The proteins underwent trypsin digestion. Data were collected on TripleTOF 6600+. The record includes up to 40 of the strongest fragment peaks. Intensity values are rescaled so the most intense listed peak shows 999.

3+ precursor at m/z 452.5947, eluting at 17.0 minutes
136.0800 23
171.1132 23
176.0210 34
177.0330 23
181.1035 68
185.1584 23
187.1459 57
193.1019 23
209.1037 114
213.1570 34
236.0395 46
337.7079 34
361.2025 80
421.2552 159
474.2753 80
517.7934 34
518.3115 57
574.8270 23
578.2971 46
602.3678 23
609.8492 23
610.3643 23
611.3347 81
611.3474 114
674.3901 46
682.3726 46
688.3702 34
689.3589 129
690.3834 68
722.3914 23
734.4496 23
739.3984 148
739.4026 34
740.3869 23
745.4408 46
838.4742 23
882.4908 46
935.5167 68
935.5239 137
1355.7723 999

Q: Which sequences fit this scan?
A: HALVPVGAHIWR
Confidence: 0.99
Close rivals: nothing close

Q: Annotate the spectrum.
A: 361.2025 [y2]; 181.1035 [y2^2]; 474.2753 [y3]; 611.3474 [y4]; 682.3726 [y5]; 739.3984 [y6]; 838.4742 [y7]; 935.5239 [y8]; 517.7934 [y9^2]; 609.8492 [y11^2]; 209.1037 [b2]; 421.2552 [b4]; 518.3115 [b5]; 674.3901 [b7]; 337.7079 [b7^2]; 745.4408 [b8]; 882.4908 [b9]; 1355.7723 [parent]